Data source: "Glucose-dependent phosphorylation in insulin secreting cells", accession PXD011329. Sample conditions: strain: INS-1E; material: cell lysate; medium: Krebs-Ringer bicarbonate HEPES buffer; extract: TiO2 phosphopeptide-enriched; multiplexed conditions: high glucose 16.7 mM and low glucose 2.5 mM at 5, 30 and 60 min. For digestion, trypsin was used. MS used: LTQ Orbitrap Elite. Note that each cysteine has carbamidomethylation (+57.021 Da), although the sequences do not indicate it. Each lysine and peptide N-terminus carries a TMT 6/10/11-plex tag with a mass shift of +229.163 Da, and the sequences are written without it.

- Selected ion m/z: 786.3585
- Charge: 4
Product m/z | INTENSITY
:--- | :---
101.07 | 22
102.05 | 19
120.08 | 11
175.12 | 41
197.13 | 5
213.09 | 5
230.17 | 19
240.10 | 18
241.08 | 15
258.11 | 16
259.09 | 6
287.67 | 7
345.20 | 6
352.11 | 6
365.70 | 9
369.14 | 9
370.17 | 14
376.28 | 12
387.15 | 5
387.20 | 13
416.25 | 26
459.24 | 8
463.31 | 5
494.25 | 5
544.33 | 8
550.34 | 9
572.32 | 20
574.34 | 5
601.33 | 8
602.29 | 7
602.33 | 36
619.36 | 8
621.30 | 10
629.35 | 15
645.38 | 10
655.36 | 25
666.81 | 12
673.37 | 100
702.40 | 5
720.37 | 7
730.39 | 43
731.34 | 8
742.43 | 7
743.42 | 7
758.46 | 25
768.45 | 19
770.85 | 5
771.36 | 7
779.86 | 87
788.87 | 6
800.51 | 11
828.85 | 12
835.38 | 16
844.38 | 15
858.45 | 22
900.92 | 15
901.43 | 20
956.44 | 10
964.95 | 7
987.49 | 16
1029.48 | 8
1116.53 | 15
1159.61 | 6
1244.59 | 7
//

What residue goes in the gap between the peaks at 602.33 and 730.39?
For a gap of 128.06, the match is glutamine (Q), with residue mass 128.06.

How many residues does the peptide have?
Its length is 22 residues.

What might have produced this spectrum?
WWQQEEQLEPEES(+79.97)REEVSFPDR, near certain

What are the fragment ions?
y1+ = 175.12; y3+ = 387.20; y5+ = 621.30; y6+ = 720.37; y13++ = 828.85; b1+ = 416.25; b2+ = 602.33; b3+ = 730.39; b4+ = 858.45; b5+ = 987.49; b6+ = 1116.53; b7+ = 1244.59; y3-NH3+ = 370.17; y10-H3PO4++ = 602.29; y11-H3PO4++ = 666.81; y12-H3PO4++ = 731.34; y13-H3PO4++ = 779.86; y14-H3PO4++ = 844.38; y15-H3PO4++ = 900.92; y16-H3PO4++ = 964.95; y17-H3PO4++ = 1029.48; a2+ = 574.34; a3+ = 702.40; int PD = 213.09; int QE-H2O = 240.10; int EE-H2O = 241.08; int QE = 258.11; int EE = 259.09; int QEE-H2O = 369.14; int QEE = 387.15; immonium Q = 101.07; immonium E = 102.05; immonium F = 120.08; tag ion = 230.17; y15-H3PO4++ isotope = 901.43

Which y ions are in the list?
y1, y3, y5, y6 and y13.

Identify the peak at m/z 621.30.
Identity of m/z 621.30: y5+ - the last 5 residues (SFPDR), charge 1+.

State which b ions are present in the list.
b1, b2, b3, b4, b5, b6 and b7.